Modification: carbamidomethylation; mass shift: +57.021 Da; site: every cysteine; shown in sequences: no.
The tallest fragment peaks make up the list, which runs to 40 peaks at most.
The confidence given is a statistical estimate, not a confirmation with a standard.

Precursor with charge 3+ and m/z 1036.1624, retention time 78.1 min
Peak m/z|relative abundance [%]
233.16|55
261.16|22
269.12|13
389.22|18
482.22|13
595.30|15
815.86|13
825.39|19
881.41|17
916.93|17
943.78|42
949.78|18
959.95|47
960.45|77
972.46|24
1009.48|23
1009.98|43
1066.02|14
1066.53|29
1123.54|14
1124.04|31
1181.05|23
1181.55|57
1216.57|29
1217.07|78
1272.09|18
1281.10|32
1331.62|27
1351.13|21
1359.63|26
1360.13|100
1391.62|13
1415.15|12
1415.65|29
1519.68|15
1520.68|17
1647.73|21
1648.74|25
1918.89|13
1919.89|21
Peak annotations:
482.22	y3 +FCR
595.30	y4 +L
825.39	y6 +TE
972.46	y7 +F
1391.62	y11
1519.68	y12 +Q
1647.73	y13 +Q
1918.89	y16 +SAI
959.95	y16++
1009.48	y17++ +V
1066.02	y18++ +L
1123.54	y19++ +D
1181.05	y20++ +D
1216.57	y21++ +A
1359.63	y24++ +GTQ
261.16	b2 +FL
389.22	b3 +Q
815.86	y13-NH3++
1272.09	y22-NH3++
1351.13	y24-NH3++
1415.15	y25-NH3++
233.16	a2
960.45	y16++ M+1
1009.98	y17++ M+1
1066.53	y18++ M+1
1124.04	y19++ M+1
1181.55	y20++ M+1
1217.07	y21++ M+1
1415.65	y25-NH3++ M+1
1520.68	y12 M+1
1648.74	y13 M+1
1919.89	y16 M+1
Possible sequences: {"FLQGTQADDLVSAIQQN(-17.03)ANHFTELFCR": 0.35, "FLQGTQADDLVSAIQQNAN(-17.03)HFTELFCR": 0.35, "other": 0.30}
The peaks do not settle the modification site.
Neutral mass: 3105.465 Da

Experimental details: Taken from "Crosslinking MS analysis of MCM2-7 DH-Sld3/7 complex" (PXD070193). Source species: Saccharomyces cerevisiae. Proteolysis: trypsin. Instrument for these spectra: Orbitrap Fusion Lumos.